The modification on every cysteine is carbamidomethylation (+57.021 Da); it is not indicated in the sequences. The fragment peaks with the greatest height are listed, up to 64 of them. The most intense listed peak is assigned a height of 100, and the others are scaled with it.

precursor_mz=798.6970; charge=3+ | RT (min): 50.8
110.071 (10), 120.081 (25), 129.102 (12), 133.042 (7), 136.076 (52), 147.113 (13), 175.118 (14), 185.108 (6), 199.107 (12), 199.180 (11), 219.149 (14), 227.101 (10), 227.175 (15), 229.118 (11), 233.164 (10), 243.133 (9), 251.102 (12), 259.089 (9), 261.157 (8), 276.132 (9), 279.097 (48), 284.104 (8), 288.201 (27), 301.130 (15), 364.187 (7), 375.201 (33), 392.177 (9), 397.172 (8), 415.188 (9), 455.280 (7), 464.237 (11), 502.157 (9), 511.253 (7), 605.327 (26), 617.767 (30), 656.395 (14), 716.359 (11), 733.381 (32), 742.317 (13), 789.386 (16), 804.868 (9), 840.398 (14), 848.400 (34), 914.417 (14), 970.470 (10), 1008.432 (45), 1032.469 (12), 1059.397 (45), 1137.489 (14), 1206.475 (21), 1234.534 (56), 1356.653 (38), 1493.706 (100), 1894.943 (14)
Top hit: VFQVGEEIEEPECDQSTEIR
Conf.: 99%
Modified residues: only the fixed ones; Elemental formula: C100H156N26O40S; Bonds covered: 10 of 19; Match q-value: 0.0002; Protein: Basement membrane-specific heparan sulfate proteoglycan core protein isoform X32 (LOC409722, A0A7M7MMJ1); Location: 279-298; Species: Apis mellifera; Order taken from the database: V1-Q3, V4-E7, I8-E10, S16-E18
Matched peaks: y(10) at 1234.534, y(8) at 1008.432, y(7) at 848.400, b(3) at 375.201, y(6) at 733.381, y(10)^2 at 617.767, y(2) at 288.201, y(5) at 605.327, imm. F at 120.081, b(7) at 789.386, y(1) at 175.118, a(2) at 219.149, y(9) at 1137.489, y(6)-NH3 at 716.359, int(PECD) at 502.157, imm. C(cam) at 133.042

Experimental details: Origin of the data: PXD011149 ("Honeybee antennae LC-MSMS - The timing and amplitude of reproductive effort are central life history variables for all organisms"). The sample was obtained from Apis mellifera. The study asks why honey bees selected for royal jelly production raise far more queens, focusing on sensory differences in nurse bees. Antennal proteomes of nurse bees from unselected Italian bees and royal jelly bees (3 colonies each) were compared by label-free quantification. The peptides result from digestion with trypsin. Tandem mass spectra were obtained on Q Exactive.